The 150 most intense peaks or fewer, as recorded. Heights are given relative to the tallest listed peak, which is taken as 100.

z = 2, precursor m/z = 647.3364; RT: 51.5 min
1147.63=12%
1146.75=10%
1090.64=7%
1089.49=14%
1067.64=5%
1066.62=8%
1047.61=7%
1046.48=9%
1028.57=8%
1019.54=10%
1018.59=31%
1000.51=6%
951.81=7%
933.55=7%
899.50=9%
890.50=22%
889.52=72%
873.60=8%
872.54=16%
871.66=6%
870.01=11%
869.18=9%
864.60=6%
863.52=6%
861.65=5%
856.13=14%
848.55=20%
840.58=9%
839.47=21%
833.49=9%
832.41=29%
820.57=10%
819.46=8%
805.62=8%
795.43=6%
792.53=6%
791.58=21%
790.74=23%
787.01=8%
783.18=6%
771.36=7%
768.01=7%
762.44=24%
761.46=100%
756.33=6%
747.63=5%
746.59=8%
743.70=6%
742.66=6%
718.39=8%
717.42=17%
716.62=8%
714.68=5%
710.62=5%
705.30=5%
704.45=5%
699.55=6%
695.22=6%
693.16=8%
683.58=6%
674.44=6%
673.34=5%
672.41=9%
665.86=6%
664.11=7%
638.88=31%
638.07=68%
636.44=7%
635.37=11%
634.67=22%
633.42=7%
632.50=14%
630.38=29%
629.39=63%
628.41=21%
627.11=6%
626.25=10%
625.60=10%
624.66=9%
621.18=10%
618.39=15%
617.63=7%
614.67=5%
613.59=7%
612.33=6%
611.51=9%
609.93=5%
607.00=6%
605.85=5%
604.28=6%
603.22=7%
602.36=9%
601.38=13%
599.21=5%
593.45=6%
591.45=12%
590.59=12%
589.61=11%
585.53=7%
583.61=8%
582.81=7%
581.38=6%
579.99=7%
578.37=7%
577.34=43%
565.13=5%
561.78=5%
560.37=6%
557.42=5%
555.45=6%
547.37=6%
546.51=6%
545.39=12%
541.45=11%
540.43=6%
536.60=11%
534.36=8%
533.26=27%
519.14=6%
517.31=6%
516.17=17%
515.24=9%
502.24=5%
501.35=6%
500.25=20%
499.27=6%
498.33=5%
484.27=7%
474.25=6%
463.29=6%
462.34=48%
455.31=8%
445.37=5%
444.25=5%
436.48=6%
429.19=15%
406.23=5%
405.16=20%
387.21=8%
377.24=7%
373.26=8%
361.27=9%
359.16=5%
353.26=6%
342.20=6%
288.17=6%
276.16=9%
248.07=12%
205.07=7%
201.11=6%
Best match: FGAEQIADTLTK
How sure: 0.99
Also possible: -
Modified residues: none
Error: -2.3 ppm
Intensity explained: 45%
Bonds covered: 10 of 11
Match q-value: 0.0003
Residues the ladder does not order: I6-A7
Interpreted peaks: y3+ (361.27), y4+ (462.34), y5+ (577.34), y7+ (761.46), y8+ (889.52), y9+ (1018.59), y10+ (1089.49), y10++ (545.39), y11+ (1146.75), b2+ (205.07), b3+ (276.16), b4+ (405.16), b5+ (533.26), b7+ (717.42), b8+ (832.41), b10+ (1046.48), b11+ (1147.63), y4-H2O+ (444.25), y8-NH3+ (872.54), y9-H2O+ (1000.51), b4-H2O+ (387.21), b5-H2O+ (515.24), b5-NH3+ (516.17), b6-H2O+ (628.41), b10-H2O+ (1028.57), a4+ (377.24), a6+ (618.39), a3+ or y2+ (248.07), parent-H2O++ (638.07), b4+ isotope (406.23), y4+ isotope (463.29), b5-NH3+ isotope (517.31), b5+ isotope (534.36), y5+ isotope (578.37), b7+ isotope (718.39), y7+ isotope (762.44), b8+ isotope (833.49), y8-NH3+ isotope (873.60), y8+ isotope (890.50), y9+ isotope (1019.54), b10+ isotope (1047.61), y10+ isotope (1090.64)

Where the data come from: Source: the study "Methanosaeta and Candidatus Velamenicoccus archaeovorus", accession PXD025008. The sample: run type: fraction series; organism: Methanosaeta and Candidatus Velamenicoccus archaeovorus (enrichment culture); material: cells; medium: methanogenic medium with limonene as carbon source; fraction: gel slice 02. Cleaved with trypsin. The spectra come from LTQ Orbitrap Velos, and fragmentation was by CID. Fragment masses are of low resolution, good to about 0.5 m/z.